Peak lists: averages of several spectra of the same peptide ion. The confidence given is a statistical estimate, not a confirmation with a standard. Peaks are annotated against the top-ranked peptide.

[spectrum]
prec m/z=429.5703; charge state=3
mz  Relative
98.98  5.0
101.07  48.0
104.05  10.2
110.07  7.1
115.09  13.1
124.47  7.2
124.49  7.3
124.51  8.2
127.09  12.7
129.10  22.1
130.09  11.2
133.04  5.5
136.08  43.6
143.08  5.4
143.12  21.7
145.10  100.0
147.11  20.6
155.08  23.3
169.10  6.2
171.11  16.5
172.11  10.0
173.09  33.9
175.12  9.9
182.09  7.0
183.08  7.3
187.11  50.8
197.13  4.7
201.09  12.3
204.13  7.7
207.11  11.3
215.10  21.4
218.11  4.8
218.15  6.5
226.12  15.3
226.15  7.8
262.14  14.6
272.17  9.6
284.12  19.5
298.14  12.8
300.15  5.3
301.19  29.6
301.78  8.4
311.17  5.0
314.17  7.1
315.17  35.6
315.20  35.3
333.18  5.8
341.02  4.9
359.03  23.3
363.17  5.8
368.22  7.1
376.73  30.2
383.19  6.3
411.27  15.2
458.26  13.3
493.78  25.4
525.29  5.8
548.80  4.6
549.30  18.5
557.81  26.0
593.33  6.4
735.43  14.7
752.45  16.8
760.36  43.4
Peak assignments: 145.10 is a2+; 101.07 is Imm-Q; 136.08 is Imm-Y; 173.09 is b2+; 376.73 is y6++; 557.81 is y9++; 493.78 is y8++; 155.08 is b2-H2O+; 284.12 is b3-NH3+; 549.30 is y9-NH3++; 752.45 is y6+; 735.43 is y6-NH3+; 458.26 is y7++; 175.12 is y1+; 272.17 is y2+; 368.22 is y6-NH3++; 593.33 is y10++; 363.17 is internal QAY; 525.29 is y4-NH3+
Proposed peptides: {"TAQAYPLNRPR": "99%"}
Chemical formula: C56H91N19O16 | Calculated mass: 1285.6891 Da | Source protein: Acetolactate synthase isozyme 1 large subunit (ilvB, P08142) | Residues: 398-408 | Taxon: Escherichia coli

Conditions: Derived from Escherichia coli. The fragments were produced by HCD.